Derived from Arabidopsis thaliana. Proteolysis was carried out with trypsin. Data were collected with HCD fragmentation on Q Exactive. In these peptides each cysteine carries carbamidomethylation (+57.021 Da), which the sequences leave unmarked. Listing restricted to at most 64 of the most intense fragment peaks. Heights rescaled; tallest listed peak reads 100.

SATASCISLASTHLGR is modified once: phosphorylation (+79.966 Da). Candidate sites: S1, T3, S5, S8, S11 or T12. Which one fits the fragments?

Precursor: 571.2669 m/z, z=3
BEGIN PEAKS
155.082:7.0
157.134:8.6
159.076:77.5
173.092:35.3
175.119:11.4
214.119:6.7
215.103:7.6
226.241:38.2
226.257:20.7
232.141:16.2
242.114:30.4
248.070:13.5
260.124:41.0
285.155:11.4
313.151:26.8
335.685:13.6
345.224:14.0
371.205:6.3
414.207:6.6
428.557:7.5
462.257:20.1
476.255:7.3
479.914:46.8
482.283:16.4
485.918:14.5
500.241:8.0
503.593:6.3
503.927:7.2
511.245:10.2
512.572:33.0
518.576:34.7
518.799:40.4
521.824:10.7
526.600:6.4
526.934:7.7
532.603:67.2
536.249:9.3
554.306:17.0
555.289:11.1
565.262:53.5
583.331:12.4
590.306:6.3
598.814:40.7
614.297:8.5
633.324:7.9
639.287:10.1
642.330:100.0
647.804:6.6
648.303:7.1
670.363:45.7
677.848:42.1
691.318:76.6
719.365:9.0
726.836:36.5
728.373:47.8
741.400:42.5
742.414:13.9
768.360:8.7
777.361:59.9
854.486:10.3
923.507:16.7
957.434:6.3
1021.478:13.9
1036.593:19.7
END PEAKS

The signal assigned to y9++ at 511.245, y11++ at 647.804 and y9 at 1021.478 is compatible with S8 and not with S5. The fragment evidence, y6++ at 335.685, y6 at 670.363 and y7 at 741.400, agrees with S8 but not with S11. S8 accounts for y6++ at 335.685, y6 at 670.363 and y7 at 741.400, which T12 cannot do. Result: site S8, SATASCIS[+79.9663]LASTHLGR.

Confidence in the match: almost certain, 99%
What each peak is:
- 155.082: internal-AT-H2O
- 159.076: b2
- 173.092: internal-AT
- 175.119: y1
- 232.141: y2
- 242.114: b3-H2O
- 248.070: internal-SC
- 260.124: b3
- 313.151: b4-H2O
- 335.685: y6++
- 345.224: y3
- 371.205: y7++
- 462.257: y9-H3PO4++
- 482.283: y4
- 511.245: y9++
- 518.576: y14+++
- 518.799: y10-H3PO4++
- 565.262: precursor-H2O+++
- 583.331: y5
- 598.814: y11-H3PO4++
- 639.287: y11-NH3++
- 642.330: y12-H3PO4++
- 647.804: y11++
- 648.303: y11++ isotope
- 670.363: y6
- 677.848: y13-H3PO4++
- 726.836: y13++
- 728.373: y14-H3PO4++
- 741.400: y7
- 768.360: y14-H2O++
- 777.361: y14++
- 854.486: y8
- 923.507: y9-H3PO4
- 1021.478: y9
- 1036.593: y10-H3PO4